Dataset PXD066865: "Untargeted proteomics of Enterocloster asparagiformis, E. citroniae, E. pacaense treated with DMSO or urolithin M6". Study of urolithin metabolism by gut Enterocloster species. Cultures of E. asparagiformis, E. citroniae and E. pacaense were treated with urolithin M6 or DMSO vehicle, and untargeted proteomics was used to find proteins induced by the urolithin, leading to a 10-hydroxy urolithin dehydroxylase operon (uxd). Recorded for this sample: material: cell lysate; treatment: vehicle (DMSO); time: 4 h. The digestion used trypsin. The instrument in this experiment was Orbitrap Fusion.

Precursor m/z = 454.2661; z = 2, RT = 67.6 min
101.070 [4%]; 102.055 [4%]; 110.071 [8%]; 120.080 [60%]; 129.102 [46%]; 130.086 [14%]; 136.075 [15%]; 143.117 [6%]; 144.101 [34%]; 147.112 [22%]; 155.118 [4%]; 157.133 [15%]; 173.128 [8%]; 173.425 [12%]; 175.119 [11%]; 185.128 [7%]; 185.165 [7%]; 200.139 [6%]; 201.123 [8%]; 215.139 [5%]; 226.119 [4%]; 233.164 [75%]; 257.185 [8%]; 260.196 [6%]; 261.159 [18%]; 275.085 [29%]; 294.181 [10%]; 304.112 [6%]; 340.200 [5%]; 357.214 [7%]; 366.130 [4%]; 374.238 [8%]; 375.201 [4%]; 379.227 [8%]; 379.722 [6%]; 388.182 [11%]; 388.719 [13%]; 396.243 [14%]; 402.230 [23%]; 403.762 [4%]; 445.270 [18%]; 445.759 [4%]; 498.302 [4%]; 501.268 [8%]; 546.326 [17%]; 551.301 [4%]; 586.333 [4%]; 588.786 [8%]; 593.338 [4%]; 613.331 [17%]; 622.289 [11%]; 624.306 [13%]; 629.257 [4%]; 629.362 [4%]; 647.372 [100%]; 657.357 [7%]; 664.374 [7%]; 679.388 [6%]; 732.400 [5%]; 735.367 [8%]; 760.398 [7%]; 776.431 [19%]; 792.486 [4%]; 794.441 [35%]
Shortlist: {"IFTTANLK": "99%"}
Modifications: none
Chemical formula: C42H70N10O12
Calculated monoisotopic mass: 906.5175 Da
Precursor error: +0.2 ppm
Share of listed intensity explained: 54%
Bonds covered: 7 of 7
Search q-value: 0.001
Protein: Hydrolyase, tartrate alpha subunit/fumarate domain protein, Fe-S type (CLOSTASPAR_01200, C0CW46)
Residues: 155-162
Protein's organism: [Clostridium] asparagiforme
Precursor neutral mass: 906.518 Da
Annotation:
y(6) 647.372
a(2) 233.164
Imm-F 120.080
y(1)-H2O 129.102
y(7) 794.441
y(1) 147.112
y(7)-H2O 776.431
b(2) 261.159
y(4) 445.270
y(5) 546.326
y(1)-NH3 130.086
y(7)-H2O^2 388.719
int. TTAN 388.182
y(3) 374.238
y(3)-NH3 357.214
y(2) 260.196
y(6)-H2O 629.362
parent-NH3^2 445.759